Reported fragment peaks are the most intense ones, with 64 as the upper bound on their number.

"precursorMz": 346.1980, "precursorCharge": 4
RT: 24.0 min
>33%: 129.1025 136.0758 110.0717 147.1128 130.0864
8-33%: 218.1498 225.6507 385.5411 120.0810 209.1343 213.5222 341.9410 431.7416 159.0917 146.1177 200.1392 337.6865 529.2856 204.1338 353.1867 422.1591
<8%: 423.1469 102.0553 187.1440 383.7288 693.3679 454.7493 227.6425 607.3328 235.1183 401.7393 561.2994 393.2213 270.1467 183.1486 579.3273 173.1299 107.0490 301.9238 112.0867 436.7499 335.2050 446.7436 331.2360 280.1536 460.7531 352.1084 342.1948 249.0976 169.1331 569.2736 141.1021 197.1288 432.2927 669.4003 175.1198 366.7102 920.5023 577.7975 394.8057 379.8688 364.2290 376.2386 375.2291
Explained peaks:
- y1 +K, 147.1128
- y4 +FRE, 579.3273
- y5 +N, 693.3679
- y7 +NI, 920.5023
- y7 2+, 460.7531
- y8 2+ +H, 529.2856
- y8 3+, 353.1867
- y9 3+ +P, 385.5411
- y1-H2O, 129.1025
- y1-NH3, 130.0864
- b5-NH3 2+, 280.1536
- b7-H2O 2+, 393.2213
- precursor-NH3 4+, 341.9410
- immonium E, 102.0553
- immonium H, 110.0717
- immonium R-NH3, 112.0867
- immonium F, 120.0810
- precursor-NH3 4+ iso1, 342.1948
Possible sequences:
#1 KVPHNINFREK, 99%
Chemical formula: C62H100N20O16
Monoisotopic mass: 1380.7626 Da
Explained intensity: 47%
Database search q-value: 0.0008
Protein: Cleavage and polyadenylation specificity factor subunit 1 (Cpsf1, Q9EPU4)
Taxon: Mus musculus
Order not shown by the fragments: K1-V2, N5-I6, F8-E10

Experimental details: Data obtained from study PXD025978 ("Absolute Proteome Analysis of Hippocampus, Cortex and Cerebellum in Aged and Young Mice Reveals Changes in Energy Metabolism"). The sample derives from Mus musculus. The sample: strain: C57BL/10J; extract: SDS lysate, MED FASP LysC and trypsin digest. Protease: trypsin. Tandem mass spectra were obtained on Q Exactive HF by means of HCD fragmentation.